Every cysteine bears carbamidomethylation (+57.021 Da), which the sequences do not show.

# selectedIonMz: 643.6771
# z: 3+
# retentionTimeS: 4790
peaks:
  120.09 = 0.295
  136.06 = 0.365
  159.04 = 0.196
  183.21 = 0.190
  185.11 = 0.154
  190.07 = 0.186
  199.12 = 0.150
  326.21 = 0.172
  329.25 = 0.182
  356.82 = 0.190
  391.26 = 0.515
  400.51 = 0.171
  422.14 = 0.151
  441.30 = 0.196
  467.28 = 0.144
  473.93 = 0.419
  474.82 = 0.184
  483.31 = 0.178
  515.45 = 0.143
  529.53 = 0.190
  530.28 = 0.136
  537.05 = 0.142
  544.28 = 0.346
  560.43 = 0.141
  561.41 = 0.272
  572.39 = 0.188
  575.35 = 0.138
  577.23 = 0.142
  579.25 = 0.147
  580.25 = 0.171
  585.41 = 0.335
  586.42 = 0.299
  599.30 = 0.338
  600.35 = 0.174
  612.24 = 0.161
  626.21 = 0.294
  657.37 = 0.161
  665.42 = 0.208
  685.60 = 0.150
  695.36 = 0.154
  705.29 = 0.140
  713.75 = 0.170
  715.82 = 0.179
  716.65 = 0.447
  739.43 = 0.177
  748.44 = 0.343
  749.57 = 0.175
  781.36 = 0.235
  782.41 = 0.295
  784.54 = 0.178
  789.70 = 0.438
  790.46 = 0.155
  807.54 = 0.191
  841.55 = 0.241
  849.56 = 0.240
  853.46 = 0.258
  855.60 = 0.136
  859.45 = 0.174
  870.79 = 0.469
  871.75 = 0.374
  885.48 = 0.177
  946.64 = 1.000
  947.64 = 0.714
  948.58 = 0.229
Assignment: CVNGPALSAIPTYPVEIK 90%
Precursor error: +0.9 ppm
Explained intensity: 30%
Bonds covered: 5 of 17
Protein's organism: Toxoplasma gondii
Neutral mass: 1928.009 Da
Labelled peaks:
y5	585.41
y6	748.44
y7	849.56
y8	946.64
y8²⁺	473.93
b6	599.30
b7-NH3	695.36
b8-NH3	782.41
b10-H2O²⁺	483.31
imm. Y	136.06
b6 M+1	600.35
y6 M+1	749.57
y8 M+1	947.64

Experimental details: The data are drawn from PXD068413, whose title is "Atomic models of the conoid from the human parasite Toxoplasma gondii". The origin of the sample is Toxoplasma gondii. Digested with trypsin. The instrument used was Orbitrap Eclipse. The fragment scans are low resolution (about ±0.5 m/z).